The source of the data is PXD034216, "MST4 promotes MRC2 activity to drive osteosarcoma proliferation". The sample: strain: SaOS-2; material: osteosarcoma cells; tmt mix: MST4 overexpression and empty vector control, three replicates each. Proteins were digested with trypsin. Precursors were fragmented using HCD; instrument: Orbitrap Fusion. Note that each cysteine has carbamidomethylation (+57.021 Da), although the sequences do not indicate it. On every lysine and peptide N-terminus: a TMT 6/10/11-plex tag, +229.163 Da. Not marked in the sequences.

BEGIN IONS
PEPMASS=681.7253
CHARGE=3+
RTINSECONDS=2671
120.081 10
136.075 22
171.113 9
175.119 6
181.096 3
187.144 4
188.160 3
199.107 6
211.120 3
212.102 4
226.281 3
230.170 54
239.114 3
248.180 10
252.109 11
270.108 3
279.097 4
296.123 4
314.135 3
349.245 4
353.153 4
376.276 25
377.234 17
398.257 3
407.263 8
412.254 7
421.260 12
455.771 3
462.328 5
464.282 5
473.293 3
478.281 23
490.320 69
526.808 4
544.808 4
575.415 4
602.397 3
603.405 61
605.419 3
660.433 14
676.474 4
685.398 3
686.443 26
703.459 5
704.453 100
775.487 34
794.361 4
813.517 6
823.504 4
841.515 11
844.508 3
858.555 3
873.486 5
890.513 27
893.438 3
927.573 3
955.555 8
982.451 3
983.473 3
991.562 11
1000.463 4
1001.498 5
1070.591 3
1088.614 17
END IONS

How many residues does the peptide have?
Residues: 14.

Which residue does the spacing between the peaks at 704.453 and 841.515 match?
With a residue mass of 137.059, histidine (H) matches the gap of 137.062.

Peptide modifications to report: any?
Yes, deamidation on N13.

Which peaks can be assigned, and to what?
imm. F: 120.081
int. PT-28: 171.113
int. PT-18: 181.096
int. PT: 199.107
int. TH-28: 211.120
int. NP: 212.102
tag ion: 230.170
int. TH: 239.114
int. HN: 252.109
a1: 349.245
y1: 376.276
b1: 377.234
b5-18(2+): 412.254
b5(2+): 421.260
a2: 462.328
y2-18: 473.293
b6(2+): 478.281
b2: 490.320
b7(2+): 526.808
y8(2+): 544.808
a3: 575.415
b3: 603.405
b4-18: 686.443
b4: 704.453
a5: 813.517
b5-18: 823.504
b5: 841.515
y6-17: 873.486
y6: 890.513
b6: 955.555
y7: 991.562
y8: 1088.614

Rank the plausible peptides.
FLITHNPTNATLN(+0.98)K
Certainty: high, 90%